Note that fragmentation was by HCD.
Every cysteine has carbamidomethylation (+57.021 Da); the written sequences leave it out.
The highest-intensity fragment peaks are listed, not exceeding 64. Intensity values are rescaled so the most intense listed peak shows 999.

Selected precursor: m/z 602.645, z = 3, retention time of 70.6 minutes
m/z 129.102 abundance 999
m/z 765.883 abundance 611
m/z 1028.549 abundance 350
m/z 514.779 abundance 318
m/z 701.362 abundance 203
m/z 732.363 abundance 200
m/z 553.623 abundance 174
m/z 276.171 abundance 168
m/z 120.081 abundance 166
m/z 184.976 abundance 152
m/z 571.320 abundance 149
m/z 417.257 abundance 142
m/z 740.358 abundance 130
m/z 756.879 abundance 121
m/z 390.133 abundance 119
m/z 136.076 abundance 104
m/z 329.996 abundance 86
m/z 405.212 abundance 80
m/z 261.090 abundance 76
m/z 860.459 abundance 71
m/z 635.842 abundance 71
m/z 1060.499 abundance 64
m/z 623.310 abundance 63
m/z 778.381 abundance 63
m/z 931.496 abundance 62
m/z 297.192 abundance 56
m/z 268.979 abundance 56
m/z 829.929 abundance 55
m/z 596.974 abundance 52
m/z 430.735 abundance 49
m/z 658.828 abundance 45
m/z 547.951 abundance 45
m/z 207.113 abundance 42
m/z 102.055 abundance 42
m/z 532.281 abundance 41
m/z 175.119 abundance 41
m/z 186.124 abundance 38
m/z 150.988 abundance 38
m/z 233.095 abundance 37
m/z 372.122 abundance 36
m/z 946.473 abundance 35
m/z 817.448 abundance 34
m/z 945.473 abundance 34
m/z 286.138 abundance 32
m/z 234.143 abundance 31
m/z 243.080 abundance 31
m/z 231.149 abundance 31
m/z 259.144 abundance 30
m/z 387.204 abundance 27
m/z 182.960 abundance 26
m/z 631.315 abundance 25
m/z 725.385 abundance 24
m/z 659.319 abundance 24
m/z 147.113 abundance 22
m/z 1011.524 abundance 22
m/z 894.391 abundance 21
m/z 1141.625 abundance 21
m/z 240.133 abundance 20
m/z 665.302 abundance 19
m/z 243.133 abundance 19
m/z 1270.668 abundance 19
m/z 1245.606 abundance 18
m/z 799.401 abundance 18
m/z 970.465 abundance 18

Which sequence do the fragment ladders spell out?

The uncharged mass of the precursor at m/z 602.645 (3+) is 1804.913 Da.

y-ion ladder, read starting at the C-terminus, from H2O plus a proton (19.018):
y1 175.119: +156.101 = R
y3 417.257: +242.138 = tentatively E + L/I, or K + N, order unknown
y4 532.281: +115.024 = D
y6 732.363: +200.082 = tentatively A + E, order unknown
y7 860.459: +128.096 = K
y8 931.496: +71.037 = A
y9 1028.549: +97.053 = P
y10 1141.625: +113.076 = L/I
y11 1270.668: +129.043 = E
From the final y ion to the whole peptide (MH+): 535.25 = residues not identified by this step

With a proton (1.007) as the starting point, the b ladder from the N-terminus reads:
b2 276.171: +275.164 = tentatively F + K, order unknown
b3 405.212: +129.041 = E
b5 665.302: +260.090 = tentatively E + M, order unknown
b6 778.381: +113.079 = L/I
b8 946.473: +168.092 = tentatively A + P, order unknown

Between the cleavages of b 405.212 and y 1270.668, by the precursor mass: 131.05 = M

That gives [275.164]EMELPAK[200.082]D[242.138]R; these steps do not settle the rest. Each L may be isoleucine.

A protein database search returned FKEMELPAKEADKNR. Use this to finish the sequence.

FK weighs 275.163, for the gap of 275.164.
EA weighs 200.080, for the gap of 200.082.
KN weighs 242.138, for the gap of 242.138.
Whole peptide: calculated 1804.914 Da, measured 1804.913.

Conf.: 99%
Peak labels: 102.055 = imm. E, 120.081 = imm. F, 175.119 = y1, 233.095 = internal-EM-CO, 243.080 = internal-EM-H2O, 243.133 = internal-EL, 259.144 = b2-NH3, 261.090 = internal-EM, 276.171 = b2, 297.192 = internal-PAK, 372.122 = internal-EME-H2O, 387.204 = b3-H2O, 390.133 = internal-EME, 405.212 = b3, 417.257 = y3, 430.735 = y7++, 514.779 = y9++, 532.281 = y4, 553.623 = y14+++, 571.320 = y10++, 596.974 = precursor-NH3+++, 635.842 = y11++, 665.302 = b5, 701.362 = y12++, 732.363 = y6, 756.879 = y13-H2O++, 765.883 = y13++, 778.381 = b6, 829.929 = y14++, 860.459 = y7, 931.496 = y8, 946.473 = b8, 1011.524 = y9-NH3, 1028.549 = y9, 1141.625 = y10, 1270.668 = y11